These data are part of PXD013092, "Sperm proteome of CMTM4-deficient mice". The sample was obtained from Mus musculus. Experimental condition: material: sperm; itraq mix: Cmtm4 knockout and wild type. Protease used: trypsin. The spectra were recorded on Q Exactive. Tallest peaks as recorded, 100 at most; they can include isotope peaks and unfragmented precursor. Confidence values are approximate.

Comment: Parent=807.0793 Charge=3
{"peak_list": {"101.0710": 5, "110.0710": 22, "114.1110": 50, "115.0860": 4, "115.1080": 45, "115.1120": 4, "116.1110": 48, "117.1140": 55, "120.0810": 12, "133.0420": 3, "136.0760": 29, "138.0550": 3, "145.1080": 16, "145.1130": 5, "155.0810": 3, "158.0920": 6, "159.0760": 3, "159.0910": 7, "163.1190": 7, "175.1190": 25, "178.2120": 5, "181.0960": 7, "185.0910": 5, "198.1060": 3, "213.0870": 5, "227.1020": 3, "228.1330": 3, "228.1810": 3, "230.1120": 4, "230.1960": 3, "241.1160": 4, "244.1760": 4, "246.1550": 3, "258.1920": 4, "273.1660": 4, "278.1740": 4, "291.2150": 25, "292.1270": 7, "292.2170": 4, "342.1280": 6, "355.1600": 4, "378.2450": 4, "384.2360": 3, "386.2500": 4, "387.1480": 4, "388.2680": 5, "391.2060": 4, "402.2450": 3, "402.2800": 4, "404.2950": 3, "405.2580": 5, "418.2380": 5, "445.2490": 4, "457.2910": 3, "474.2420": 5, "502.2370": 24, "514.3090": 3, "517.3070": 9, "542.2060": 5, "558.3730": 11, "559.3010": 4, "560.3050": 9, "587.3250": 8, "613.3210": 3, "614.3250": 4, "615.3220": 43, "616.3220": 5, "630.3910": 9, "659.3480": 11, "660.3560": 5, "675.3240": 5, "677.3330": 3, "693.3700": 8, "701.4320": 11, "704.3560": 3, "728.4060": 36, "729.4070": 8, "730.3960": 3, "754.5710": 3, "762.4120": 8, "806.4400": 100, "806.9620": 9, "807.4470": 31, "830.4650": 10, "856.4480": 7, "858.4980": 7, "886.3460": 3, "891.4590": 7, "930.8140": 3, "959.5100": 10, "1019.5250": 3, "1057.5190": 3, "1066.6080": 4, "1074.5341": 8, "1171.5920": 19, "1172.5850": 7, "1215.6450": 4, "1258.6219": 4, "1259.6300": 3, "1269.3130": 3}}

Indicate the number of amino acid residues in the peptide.
Residues: 21.

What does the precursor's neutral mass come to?
Using (m/z − 1.00728) × 3, the mass is 2418.216 Da.

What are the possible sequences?
(+144.10)-DNQLLYQAASPDEEALVTAAR (0.99)

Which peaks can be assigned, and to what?
101.0710 imm. Q; 114.1110 reporter ion; 115.1080 reporter ion; 115.1120 reporter ion; 116.1110 reporter ion; 117.1140 reporter ion; 136.0760 imm. Y; 145.1080 cleaved tag; 158.0920 y1-NH3; 159.0760 internal AS; 175.1190 y1; 185.0910 internal SP; 213.0870 internal PD; 230.1120 internal AAS; 246.1550 y2; 292.1270 internal YQ; 342.1280 internal PDE; 418.2380 y4; 474.2420 a3; 502.2370 b3; 517.3070 y5; 542.2060 internal PDEEA; 587.3250 a4; 615.3220 b4; 616.3220 b4 iso1; 630.3910 y6; 701.4320 y7; 728.4060 b5; 729.4070 b5 iso1; 830.4650 y8; 891.4590 b6; 959.5100 y9; 1019.5250 b7; 1057.5190 y10-NH3; 1074.5341 y10; 1171.5920 y11; 1258.6219 y12; 1259.6300 y12 iso1

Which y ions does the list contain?
y1, y2, y4, y5, y6, y7, y8, y9, y10, y11 and y12.

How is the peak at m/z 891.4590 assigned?
m/z 891.4590: b6, the first 6 residues (DNQLLY), charge 1+.

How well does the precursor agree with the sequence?
That is an error of +0.5 ppm, since the calculated m/z is 807.0789.